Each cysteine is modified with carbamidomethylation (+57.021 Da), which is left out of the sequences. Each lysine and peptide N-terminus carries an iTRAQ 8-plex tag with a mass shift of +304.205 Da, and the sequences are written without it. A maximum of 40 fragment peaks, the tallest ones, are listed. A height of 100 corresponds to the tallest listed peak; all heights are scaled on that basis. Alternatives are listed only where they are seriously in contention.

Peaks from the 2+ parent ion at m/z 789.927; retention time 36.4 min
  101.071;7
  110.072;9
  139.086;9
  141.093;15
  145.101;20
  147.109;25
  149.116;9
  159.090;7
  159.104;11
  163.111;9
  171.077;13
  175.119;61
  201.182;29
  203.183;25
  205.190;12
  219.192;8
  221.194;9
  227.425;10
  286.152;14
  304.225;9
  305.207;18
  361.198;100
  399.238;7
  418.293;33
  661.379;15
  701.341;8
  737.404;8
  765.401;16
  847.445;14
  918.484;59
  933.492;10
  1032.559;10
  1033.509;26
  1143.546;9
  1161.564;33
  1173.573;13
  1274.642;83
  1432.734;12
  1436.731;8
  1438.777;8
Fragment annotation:
m/z 175.12: y1
m/z 847.45: y8
m/z 918.48: y9
m/z 1033.51: y10
m/z 1161.56: y11
m/z 418.29: b1
m/z 661.38: b3
m/z 933.49: b7
m/z 1032.56: b8
m/z 286.15: y2-NH3
m/z 399.24: y3-NH3
m/z 1143.55: y11-H2O
m/z 101.07: imm Q
Best match: IQN[Deamidated]AGGSVMIQR
Confidence: very high, 99%
PTMs: deamidation on N3; Explained intensity: 37%; Observed mass: 1577.839 Da; Residues the ladder does not order: G5-S7, M9-Q11

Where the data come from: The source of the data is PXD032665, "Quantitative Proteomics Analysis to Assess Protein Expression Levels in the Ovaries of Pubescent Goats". The sample under study is from Capra hircus. Experimental condition: strain: Anhui white goat; material: ovary; itraq mix: prepubertal and pubertal ovaries. Digest: trypsin. Instrument: Q Exactive HF.